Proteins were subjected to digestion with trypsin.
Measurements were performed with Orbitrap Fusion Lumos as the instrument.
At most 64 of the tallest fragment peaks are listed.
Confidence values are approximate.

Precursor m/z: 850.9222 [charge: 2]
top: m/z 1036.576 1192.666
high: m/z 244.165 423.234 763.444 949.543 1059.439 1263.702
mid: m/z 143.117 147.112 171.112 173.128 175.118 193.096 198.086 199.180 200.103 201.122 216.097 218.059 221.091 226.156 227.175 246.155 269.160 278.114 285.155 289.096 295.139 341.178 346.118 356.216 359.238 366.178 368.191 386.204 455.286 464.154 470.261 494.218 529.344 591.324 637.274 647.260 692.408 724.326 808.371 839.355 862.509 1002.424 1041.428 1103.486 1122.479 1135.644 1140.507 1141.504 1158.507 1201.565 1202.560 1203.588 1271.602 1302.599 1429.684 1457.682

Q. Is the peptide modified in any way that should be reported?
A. Yes. Mods: carbamidomethylation on C4.

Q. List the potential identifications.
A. GYGC(cam)AGVSSVAYGLLAR
Confidence in the match: 99%

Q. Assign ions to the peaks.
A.
- 1036.576: y10
- 1192.666: y12
- 1263.702: y13
- 763.444: y7
- 949.543: y9
- 193.096: a2
- 143.117: int(VA-CO)
- 1135.644: y11
- 692.408: y6
- 862.509: y8
- 529.344: y5
- 221.091: b2
- 175.118: y1
- 647.260: b7-H2O
- 289.096: int(GC(cam)A)
- 227.175: int(LL)
- 359.238: y3
- 199.180: int(LL-CO)
- 171.112: int(VA)
- 278.114: b3
- 346.118: int(GC(cam)AG)
- 218.059: int(GC(cam))
- 246.155: y2

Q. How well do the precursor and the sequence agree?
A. Against the calculated m/z of 850.9249, the error is -3.1 ppm.

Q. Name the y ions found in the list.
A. y1, y2, y3, y5, y6, y7, y8, y9, y10, y11, y12 and y13.

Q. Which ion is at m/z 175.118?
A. m/z 175.118 = y1; the last residue (R), charge 1+.